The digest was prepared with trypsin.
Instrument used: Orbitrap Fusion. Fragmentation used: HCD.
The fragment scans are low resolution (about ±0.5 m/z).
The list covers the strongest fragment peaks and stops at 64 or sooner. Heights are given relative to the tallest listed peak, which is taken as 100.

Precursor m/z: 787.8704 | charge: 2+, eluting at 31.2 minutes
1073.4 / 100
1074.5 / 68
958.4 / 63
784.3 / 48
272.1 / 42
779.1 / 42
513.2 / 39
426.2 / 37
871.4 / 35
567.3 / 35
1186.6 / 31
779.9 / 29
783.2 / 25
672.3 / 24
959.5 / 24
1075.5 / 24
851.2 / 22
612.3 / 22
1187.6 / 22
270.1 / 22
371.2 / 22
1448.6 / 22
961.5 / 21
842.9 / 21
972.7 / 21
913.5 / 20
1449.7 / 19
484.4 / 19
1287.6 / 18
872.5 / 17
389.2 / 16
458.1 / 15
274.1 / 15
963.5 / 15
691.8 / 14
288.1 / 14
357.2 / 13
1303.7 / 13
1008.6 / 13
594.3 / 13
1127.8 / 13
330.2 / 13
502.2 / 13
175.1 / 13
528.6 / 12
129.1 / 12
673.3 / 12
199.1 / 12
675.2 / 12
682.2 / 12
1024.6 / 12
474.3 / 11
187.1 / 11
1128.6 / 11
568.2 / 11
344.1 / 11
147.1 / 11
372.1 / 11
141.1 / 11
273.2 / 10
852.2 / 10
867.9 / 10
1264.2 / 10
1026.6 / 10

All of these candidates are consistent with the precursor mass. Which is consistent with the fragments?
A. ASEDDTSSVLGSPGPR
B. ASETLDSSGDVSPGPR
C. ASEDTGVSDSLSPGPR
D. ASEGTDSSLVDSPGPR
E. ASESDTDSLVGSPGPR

The answer is B.

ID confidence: secure, 99%
Peak identities: {"141.1": "b2-H2O", "175.1": "y1", "270.1": "b3-H2O", "272.1": "y2", "288.1": "b3", "371.2": "b4-H2O", "389.2": "b4", "426.2": "y4", "502.2": "b5", "513.2": "y5", "594.3": "y6-H2O", "612.3": "y6", "779.1": "prec-H2O^2", "784.3": "y8", "871.4": "y9", "872.5": "y9 13C", "958.4": "y10", "959.5": "y10 13C", "1073.4": "y11", "1074.5": "y11 13C", "1186.6": "y12", "1187.6": "y12 13C", "1287.6": "y13", "1303.7": "b14"}